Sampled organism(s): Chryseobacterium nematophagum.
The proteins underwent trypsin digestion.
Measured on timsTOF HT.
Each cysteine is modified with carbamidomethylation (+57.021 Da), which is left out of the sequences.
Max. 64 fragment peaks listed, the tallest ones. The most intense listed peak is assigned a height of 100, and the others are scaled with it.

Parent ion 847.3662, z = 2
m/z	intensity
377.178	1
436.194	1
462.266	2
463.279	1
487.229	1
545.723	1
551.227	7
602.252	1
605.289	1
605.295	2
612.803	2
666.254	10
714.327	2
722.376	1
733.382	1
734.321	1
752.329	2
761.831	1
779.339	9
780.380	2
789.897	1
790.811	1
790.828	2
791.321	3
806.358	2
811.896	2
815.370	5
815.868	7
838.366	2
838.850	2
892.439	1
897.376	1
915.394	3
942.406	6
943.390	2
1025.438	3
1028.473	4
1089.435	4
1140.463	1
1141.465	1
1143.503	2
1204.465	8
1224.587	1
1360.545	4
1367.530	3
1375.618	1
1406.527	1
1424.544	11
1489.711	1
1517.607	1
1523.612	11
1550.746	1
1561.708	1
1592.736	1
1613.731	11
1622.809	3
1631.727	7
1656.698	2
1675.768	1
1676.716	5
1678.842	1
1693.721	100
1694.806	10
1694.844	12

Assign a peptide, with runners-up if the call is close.
LGVGYDM[Oxidation]YLDDM[Oxidation]NR
Conf.: 0.99
Not ruled out: none

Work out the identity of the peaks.
436.194 [y3], 487.229 [y4-64], 551.227 [y4], 602.252 [y5-64], 605.295 [b6], 666.254 [y5], 734.321 [b7-18], 752.329 [b7], 779.339 [y6], 790.828 [y13(2+)], 815.370 [p-64(2+)], 815.868 [p-64(2+) M+1], 838.366 [p-18(2+)], 838.850 [p-17(2+)], 897.376 [b8-18], 915.394 [b8], 942.406 [y7], 1025.438 [y8-64], 1028.473 [b9], 1089.435 [y8], 1140.463 [y9-64], 1141.465 [y9-64 M+1], 1143.503 [b10], 1204.465 [y9], 1360.545 [y11-64], 1367.530 [y10], 1406.527 [y11-18], 1424.544 [y11], 1523.612 [y12], 1693.721 [p]